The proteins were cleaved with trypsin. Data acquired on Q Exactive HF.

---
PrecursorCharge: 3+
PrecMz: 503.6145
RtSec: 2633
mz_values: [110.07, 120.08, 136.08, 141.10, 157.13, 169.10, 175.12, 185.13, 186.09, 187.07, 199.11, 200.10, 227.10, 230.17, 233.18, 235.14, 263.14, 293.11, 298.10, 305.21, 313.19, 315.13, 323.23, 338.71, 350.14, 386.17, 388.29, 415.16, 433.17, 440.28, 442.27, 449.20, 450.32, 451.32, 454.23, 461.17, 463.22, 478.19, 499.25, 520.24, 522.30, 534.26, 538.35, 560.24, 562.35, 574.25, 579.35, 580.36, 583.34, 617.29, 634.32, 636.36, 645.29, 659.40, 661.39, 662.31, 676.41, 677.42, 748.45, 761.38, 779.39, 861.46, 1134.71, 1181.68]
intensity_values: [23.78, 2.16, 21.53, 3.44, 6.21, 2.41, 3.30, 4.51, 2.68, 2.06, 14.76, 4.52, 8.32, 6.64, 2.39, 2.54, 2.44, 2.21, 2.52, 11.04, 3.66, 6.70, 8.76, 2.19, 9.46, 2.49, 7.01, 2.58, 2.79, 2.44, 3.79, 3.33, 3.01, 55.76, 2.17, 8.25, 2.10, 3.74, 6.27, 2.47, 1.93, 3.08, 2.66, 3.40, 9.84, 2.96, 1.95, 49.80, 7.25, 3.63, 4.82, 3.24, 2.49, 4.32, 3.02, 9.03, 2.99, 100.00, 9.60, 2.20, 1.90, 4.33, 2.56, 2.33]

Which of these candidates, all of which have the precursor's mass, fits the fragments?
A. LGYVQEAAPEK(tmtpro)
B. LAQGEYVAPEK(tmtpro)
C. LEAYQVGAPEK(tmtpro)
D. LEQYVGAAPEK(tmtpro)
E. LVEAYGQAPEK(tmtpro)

Answer: B
Matching b and y ions: 5 for A, 9 for B, 5 for C, 6 for D and 5 for E.

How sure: very high, 99%
Matched peaks: immonium Y 136.08 | AP-CO internal 141.10 | a2 157.13 | AP internal 169.10 | b2 185.13 | QG internal 186.09 | GE internal 187.07 | PE-CO internal 199.11 | AQ internal 200.10 | PE internal 227.10 | YV-CO internal 235.14 | YV internal 263.14 | EY internal 293.11 | whole tag 305.21 | b3 313.19 | QGE internal 315.13 | GEY internal 350.14 | AQGE internal 386.17 | GEYV internal 449.20 | y1 451.32 | EYVA internal 463.22 | QGEY internal 478.19 | b5 499.25 | y2-H2O 562.35 | y2 580.36 | a6 634.32 | b6-NH3 645.29 | y3-H2O 659.40 | b6 662.31 | y3 677.42 | y4 748.45 | b7 761.38